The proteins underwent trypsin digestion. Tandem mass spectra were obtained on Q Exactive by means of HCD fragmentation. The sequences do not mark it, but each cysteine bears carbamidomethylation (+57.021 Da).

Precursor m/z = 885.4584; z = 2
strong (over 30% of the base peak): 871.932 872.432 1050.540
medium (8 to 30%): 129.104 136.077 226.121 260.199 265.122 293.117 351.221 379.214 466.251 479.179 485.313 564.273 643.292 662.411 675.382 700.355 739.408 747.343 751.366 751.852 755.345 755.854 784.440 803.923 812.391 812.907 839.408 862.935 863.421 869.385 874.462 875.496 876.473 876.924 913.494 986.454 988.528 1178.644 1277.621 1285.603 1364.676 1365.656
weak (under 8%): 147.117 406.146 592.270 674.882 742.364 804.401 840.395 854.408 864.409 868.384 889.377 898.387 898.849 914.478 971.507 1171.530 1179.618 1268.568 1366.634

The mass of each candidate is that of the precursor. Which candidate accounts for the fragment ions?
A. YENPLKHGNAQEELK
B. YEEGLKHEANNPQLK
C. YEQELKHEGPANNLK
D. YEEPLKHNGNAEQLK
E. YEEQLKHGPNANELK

Option B: YEEGLKHEANNPQLK.

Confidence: 0.99
Interpreted peaks: 129.104: y1-H2O; 136.077: immonium Y; 147.117: y1; 260.199: y2; 265.122: a2; 293.117: b2; 479.179: b4; 485.313: y4; 564.273: a5; 592.270: b5; 643.292: b11^2; 674.882: y12^2; 675.382: y12^2 13C; 739.408: y13^2; 747.343: b13-NH3^2; 755.854: b13^2; 784.440: y7; 803.923: y14^2; 812.391: b14^2; 839.408: b7-H2O; 840.395: b7-NH3; 876.924: precursor-NH3^2; 913.494: y8; 986.454: b8; 1050.540: y9; 1171.530: b10; 1178.644: y10; 1268.568: b11-NH3; 1285.603: b11